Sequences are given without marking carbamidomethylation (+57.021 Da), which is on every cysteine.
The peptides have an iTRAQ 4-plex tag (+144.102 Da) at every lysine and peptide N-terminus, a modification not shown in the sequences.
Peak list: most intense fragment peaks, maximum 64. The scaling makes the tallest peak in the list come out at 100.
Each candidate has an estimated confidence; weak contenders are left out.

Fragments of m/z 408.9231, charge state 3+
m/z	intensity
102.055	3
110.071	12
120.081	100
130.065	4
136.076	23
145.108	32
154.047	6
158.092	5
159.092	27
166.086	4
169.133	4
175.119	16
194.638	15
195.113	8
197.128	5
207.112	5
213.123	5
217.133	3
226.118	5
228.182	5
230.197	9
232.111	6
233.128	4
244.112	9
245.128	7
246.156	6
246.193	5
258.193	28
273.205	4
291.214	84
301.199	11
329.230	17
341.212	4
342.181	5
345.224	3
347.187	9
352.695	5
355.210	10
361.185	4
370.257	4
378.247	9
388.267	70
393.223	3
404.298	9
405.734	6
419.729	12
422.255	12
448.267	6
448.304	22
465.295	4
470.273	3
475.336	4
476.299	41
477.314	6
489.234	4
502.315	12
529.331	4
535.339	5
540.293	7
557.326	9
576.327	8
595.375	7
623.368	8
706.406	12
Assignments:
291.214 → y1 +K
388.267 → y2 +P
194.638 → y2++
258.193 → b1 +I
329.230 → b2 +A
476.299 → b3 +F
623.368 → b4 +F
273.205 → y1-H2O
370.257 → y2-H2O
706.406 → b5-H2O
230.197 → a1
448.304 → a3
595.375 → a4
120.081 → imm. F
145.108 → cleaved tag
Possible peptides:
1) IAFFTLPK (prob. 0.98)
Modifications: only the fixed ones
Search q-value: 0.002
Species: Mus musculus
Order taken from the database: T5-L6

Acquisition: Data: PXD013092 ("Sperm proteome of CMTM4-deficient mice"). The sample analysed here came from Mus musculus. For digestion, trypsin was used. Instrument used: Q Exactive.